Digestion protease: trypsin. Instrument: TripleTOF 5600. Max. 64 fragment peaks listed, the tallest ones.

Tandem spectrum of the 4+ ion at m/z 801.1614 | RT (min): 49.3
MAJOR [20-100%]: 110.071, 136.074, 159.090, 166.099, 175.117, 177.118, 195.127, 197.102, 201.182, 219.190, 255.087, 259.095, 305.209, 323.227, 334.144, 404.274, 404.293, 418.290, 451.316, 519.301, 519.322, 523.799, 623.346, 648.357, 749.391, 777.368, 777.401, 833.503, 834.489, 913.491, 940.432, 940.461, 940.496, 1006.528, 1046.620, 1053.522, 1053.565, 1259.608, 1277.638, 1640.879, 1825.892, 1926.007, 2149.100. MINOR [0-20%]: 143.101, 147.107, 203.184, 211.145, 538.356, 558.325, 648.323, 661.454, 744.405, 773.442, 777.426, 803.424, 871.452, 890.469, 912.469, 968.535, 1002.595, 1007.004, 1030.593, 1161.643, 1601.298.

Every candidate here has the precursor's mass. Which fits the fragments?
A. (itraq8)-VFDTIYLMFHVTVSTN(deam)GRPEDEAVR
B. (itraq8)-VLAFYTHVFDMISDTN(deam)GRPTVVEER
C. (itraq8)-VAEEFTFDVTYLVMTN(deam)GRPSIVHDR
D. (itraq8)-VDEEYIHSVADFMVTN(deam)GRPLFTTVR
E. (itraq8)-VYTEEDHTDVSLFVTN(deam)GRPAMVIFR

D. The counts of b and y ions that match are 2 for A, 4 for B, 2 for C, 16 for D and 4 for E.

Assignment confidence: good, 95%
Fragment assignments:
1046.62,y9
110.07,Imm-H
136.07,Imm-Y
777.40,b4
175.12,y1
940.46,b5
523.80,y9 2+
1053.52,b6
259.10,internal EE
519.30,b2
404.27,b1
1825.89,y16
833.50,y7
648.36,b3
1006.53,y18 2+
2149.10,y19
334.14,internal ADF
1259.61,b8-H2O
623.35,y5
1277.64,b8
211.15,internal PL
1161.64,y10
912.47,a5